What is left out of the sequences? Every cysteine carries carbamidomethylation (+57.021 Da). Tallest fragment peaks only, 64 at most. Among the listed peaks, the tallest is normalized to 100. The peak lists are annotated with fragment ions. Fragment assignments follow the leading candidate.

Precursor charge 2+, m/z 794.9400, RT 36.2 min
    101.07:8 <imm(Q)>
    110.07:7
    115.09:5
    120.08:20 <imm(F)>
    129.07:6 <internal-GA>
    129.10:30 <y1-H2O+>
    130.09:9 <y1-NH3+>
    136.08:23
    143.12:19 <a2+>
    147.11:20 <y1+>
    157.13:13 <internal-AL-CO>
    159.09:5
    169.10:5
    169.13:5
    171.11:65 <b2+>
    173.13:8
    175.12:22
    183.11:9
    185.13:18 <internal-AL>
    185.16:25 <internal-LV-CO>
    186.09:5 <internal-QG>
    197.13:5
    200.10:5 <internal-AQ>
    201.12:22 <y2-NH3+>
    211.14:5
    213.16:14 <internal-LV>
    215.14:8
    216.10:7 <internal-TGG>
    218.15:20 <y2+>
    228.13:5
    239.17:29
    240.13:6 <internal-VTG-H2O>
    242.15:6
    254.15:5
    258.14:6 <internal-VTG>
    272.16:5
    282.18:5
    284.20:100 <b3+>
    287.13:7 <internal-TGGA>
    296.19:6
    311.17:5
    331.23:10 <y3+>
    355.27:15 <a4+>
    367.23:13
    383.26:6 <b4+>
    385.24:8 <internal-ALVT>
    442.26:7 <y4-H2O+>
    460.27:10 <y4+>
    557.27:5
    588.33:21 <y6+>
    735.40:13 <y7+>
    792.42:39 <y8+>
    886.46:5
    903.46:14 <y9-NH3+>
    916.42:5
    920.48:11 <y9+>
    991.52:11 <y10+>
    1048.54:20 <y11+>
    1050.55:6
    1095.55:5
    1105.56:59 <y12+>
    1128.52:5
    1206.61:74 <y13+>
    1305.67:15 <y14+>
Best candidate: VALVTGGAQGFGAEIAK, 0.99
Modifications: none
Chemical formula: C71H117N19O22
Monoisotopic mass: 1587.8621 Da
Mass error: +2.1 ppm
Bond coverage: 14 of 16
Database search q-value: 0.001

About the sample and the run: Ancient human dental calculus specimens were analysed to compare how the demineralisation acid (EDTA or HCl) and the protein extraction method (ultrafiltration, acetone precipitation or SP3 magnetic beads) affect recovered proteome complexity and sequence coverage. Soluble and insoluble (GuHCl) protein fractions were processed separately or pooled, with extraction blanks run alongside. The peptides result from digestion with trypsin.